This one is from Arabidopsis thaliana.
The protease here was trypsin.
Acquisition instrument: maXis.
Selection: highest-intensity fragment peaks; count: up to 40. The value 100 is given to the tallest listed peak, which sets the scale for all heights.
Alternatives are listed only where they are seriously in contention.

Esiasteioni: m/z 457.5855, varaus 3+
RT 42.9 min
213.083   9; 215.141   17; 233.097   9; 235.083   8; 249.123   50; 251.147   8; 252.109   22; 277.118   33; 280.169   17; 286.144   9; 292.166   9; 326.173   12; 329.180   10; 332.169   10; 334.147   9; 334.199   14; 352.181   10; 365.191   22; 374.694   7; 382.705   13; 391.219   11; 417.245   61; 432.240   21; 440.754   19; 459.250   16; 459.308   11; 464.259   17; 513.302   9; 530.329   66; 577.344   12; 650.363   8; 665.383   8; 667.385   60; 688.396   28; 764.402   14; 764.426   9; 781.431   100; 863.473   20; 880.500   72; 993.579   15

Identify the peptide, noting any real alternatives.
FETLVNHLIER (prob. 99%)

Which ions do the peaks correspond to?
249.12 (a2), 252.11 (NH internal), 277.12 (b2), 334.20 (y5 2+), 365.19 (NHL internal), 382.71 (y6-NH3 2+), 391.22 (y6 2+), 417.25 (y3), 432.24 (y7-NH3 2+), 440.75 (y7 2+), 464.26 (LVNH internal), 513.30 (y4-NH3), 530.33 (y4), 650.36 (y5-NH3), 667.39 (y5), 764.40 (y6-NH3), 781.43 (y6), 863.47 (y7-NH3), 880.50 (y7), 993.58 (y8)

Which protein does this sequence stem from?
Heat shock 70 kDa protein 10, mitochondrial (HSP70-10, Q9LDZ0), residues 354 to 364; it is shared, with other genes numbering 3.

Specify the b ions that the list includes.
b2.